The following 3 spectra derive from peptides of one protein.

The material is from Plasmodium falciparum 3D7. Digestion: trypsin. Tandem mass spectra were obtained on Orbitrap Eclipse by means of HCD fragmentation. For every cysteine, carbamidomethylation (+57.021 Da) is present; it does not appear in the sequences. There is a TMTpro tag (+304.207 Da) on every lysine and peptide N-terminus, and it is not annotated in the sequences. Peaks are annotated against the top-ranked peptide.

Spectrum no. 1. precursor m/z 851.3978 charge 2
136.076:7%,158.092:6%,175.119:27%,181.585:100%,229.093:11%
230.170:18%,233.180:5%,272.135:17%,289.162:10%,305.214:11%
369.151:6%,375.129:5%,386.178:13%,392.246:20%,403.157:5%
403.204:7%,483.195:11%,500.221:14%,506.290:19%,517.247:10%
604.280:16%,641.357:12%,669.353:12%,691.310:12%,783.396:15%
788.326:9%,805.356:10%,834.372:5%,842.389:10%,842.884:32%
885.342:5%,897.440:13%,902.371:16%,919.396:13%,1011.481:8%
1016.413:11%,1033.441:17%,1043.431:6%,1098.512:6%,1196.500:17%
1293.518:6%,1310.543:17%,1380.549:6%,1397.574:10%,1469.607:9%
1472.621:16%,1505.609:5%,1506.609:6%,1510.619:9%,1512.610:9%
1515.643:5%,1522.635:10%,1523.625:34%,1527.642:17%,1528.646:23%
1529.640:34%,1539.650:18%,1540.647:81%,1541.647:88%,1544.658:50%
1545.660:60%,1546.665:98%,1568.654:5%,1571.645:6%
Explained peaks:
842.884	prec-NH3 2+
175.119	y1
392.246	b1
506.290	b2
1310.543	y11
1196.500	y10
272.135	y2-NH3
1033.441	y9
604.280	y5
902.371	y8-NH3
783.396	b4
500.221	y4-NH3
386.178	y3-NH3
919.396	y8
897.440	b5
641.357	a3
691.310	y6
669.353	b3
1016.413	y9-NH3
305.214	tag ion
805.356	y7
842.389	prec-H2O 2+
289.162	y2
517.247	y4
788.326	y7-NH3
1011.481	b6
136.076	immonium Y
403.204	y3
1293.518	y11-NH3
158.092	y1-NH3
1098.512	b7
403.157	internal NNSS
Putative peptide: SNYNNNSSNNNR - almost certain

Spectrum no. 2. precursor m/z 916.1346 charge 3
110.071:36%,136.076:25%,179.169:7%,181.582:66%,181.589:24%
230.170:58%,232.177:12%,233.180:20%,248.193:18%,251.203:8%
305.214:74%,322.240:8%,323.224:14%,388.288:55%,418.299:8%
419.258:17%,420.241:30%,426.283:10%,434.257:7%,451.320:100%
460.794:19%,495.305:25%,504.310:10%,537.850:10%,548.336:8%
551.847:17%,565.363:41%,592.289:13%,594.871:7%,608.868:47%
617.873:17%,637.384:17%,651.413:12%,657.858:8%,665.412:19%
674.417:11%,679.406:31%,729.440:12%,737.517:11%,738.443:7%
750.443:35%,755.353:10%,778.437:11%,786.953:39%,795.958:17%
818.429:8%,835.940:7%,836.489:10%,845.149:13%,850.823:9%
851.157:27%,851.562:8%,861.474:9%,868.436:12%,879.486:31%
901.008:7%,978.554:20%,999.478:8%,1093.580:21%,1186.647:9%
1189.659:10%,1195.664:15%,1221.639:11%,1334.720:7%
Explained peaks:
451.320	y1
305.214	tag ion
565.363	y2
750.443	y4
679.406	y3
879.486	y5
1093.580	y7
978.554	y6
460.794	b3-H3PO4 2+
737.517	b1
1221.639	y8
426.283	b2 2+
861.474	y5-H2O
657.858	b6-H3PO4 2+
851.562	b2
548.336	y2-NH3
835.940	b9-H3PO4 2+
1334.720	y9
Putative peptide: KNS(ph)S(ph)LNIQDVEANNK - almost certain

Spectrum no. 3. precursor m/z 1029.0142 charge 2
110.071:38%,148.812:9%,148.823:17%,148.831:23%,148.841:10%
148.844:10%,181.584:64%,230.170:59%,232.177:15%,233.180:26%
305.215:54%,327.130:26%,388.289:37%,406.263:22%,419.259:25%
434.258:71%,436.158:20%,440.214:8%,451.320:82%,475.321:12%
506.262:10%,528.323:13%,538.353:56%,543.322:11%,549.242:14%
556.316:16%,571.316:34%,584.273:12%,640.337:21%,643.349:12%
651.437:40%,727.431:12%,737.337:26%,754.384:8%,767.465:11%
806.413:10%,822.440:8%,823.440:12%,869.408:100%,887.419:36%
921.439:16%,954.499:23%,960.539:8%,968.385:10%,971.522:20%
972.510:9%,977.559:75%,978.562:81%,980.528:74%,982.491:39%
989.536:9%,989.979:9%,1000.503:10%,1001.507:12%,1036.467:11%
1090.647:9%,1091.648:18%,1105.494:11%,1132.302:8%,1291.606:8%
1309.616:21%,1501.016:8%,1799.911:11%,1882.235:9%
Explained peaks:
869.408	b5-H3PO4
451.320	y1
978.562	y6 isotope
977.559	y6
434.258	b1
538.353	y2
305.215	tag ion
651.437	y3
982.491	b6-H3PO4
110.071	immonium H
571.316	b2
327.130	internal PND
406.263	a1
640.337	b3-H3PO4
543.322	a2
1090.647	y7
754.384	b4-H3PO4
960.539	y6-NH3
440.214	internal NDIP
Putative peptide: EHS(ph)NDIPNDISK - almost certain

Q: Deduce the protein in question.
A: Uncharacterized protein (PF3D7_1464500, Q8IKJ2).